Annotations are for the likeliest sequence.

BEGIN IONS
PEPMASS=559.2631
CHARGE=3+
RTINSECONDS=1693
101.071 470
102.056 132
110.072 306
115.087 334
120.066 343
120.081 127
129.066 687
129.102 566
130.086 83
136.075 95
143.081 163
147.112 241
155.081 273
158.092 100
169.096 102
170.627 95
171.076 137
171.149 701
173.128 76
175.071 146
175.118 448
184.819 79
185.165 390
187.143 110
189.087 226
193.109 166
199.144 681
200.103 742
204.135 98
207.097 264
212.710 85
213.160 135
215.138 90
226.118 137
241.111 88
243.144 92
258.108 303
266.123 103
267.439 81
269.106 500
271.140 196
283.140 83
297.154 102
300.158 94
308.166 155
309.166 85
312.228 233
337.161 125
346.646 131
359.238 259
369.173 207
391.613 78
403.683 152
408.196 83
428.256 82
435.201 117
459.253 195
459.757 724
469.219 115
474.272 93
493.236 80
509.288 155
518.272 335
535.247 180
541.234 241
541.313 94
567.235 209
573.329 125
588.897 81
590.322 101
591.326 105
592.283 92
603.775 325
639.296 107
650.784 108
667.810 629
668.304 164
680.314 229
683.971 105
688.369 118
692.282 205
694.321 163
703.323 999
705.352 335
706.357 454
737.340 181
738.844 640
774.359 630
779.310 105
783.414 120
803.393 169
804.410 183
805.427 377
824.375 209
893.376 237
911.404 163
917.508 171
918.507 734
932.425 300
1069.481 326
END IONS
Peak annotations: [(175.12, "y1"), (359.24, "y3"), (474.27, "y4"), (573.33, "y5"), (688.37, "y6"), (803.39, "y7"), (932.43, "y8"), (1069.48, "y9"), (535.25, "y9++"), (603.78, "y10++"), (639.30, "y11++"), (667.81, "y12++"), (703.32, "y13++"), (738.84, "y14++"), (774.36, "y15++"), (129.07, "b2"), (200.10, "b3"), (271.14, "b4"), (158.09, "y1-NH3"), (694.32, "y13-H2O++"), (101.07, "a2"), (243.14, "a4"), (266.12, "int(GAH)"), (337.16, "int(AGAH)"), (102.06, "imm(E)"), (110.07, "imm(H)")]
Best hit: GAAAAGAHHEDDVDALR (99%)
PTMs: none
Bonds covered: 14 of 16
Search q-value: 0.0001
Protein match: C3H1-type domain-containing protein (Mp_7g14310, A0AAF6BZH8)
Residues: 142-158
Protein's organism: Marchantia polymorpha
Observed mass: 1674.767 Da
Likely co-fragmented peptide: HMPNSLGSSST, 2+, precursor 559.25. Ions: y1 120.07, y2 207.10, b2 269.11, b5 567.24, b6 680.31, b7 737.34, b8 824.38, b9 911.40

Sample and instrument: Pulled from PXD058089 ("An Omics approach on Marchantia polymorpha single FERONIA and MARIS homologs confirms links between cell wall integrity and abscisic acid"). Sampled organism(s): Marchantia polymorpha. The proteins had been digested by trypsin. The peptide ions were fragmented by HCD; the mass spectrometer was Q Exactive Plus.